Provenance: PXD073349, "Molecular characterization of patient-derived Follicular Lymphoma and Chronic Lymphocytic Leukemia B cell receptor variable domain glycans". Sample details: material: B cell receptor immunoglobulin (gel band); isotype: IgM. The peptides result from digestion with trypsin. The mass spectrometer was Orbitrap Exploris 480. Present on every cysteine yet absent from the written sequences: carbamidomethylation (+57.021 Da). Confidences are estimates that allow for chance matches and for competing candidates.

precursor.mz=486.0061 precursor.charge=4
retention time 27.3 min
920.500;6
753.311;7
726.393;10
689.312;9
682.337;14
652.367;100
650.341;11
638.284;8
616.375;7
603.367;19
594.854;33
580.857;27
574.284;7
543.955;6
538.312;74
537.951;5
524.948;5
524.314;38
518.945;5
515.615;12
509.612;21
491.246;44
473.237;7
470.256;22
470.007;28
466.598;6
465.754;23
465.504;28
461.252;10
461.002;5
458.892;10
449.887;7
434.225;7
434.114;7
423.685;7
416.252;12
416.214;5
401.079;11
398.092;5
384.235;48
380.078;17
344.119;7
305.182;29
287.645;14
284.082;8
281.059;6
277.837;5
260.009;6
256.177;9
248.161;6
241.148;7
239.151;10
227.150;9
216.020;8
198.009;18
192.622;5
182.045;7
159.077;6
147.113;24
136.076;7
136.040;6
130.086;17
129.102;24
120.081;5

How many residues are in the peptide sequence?
Residue count: 17.

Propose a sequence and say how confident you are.
VRQPPPRPFLDM(+15.99)GEGTK
Chance of being right: 99%

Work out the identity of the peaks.
652.37 b11++; 538.31 b9++; 384.24 b3+; 491.25 y5+; 594.85 b10++; 305.18 y3+; 470.01 precursor-CH4SO++++; 147.11 y1+; 129.10 y1-H2O+; 470.26 precursor-CH4SO++++ isotope; 130.09 y1-NH3+; 682.34 y12++; 416.25 b7++; 650.34 y12-CH4SO++; 726.39 internal-PRPFLD; 239.15 b2-NH3+; 256.18 b2+; 689.31 y7-CH4SO+; 638.28 y6+; 434.23 y4+; 574.28 y6-CH4SO+; 753.31 y7+; 241.15 b4++; 473.24 y5-H2O+; 248.16 y2+; 159.08 internal-GT; 416.21 y4-H2O+; 277.84 b7+++; 192.62 b3++; 120.08 b2-NH3++

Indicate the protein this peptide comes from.
B-cell antigen receptor complex-associated protein alpha chain (CD79A, P11912), residues 125 to 141.

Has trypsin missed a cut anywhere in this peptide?
Cleavage did not occur after R2; the total is 1.